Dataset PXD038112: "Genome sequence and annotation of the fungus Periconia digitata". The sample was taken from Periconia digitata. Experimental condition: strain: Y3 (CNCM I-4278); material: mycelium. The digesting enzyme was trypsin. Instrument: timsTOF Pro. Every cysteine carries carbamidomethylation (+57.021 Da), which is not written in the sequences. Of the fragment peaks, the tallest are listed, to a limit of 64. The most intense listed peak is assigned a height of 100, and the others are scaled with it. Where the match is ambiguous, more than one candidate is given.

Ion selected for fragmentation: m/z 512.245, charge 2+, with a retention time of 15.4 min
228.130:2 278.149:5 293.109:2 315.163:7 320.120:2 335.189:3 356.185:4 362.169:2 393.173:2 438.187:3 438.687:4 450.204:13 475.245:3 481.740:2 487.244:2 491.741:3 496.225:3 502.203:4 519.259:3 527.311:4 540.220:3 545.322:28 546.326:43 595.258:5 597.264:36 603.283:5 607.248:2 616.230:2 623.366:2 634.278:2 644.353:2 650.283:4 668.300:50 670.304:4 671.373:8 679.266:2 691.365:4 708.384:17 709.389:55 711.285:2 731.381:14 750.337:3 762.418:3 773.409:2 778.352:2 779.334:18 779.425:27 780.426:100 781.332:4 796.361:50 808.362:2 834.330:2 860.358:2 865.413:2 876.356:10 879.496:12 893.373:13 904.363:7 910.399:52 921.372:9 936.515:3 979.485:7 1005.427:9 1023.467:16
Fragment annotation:
228.130: b2
278.149: y2
320.120: FGD internal
356.185: b3
393.173: y3
450.204: y4
597.264: y5
650.283: y6-H2O
668.300: y6
778.352: y7-H2O
779.334: y7-NH3
796.361: y7
860.358: b8-NH3
893.373: y8-NH3
910.399: y8
Ranked matches: {"INQAFGDMK": "99%"}
Chemical formula: C44H70N12O14S; Cleavages seen: 7 of 8; Order not shown by the fragments: M8-K9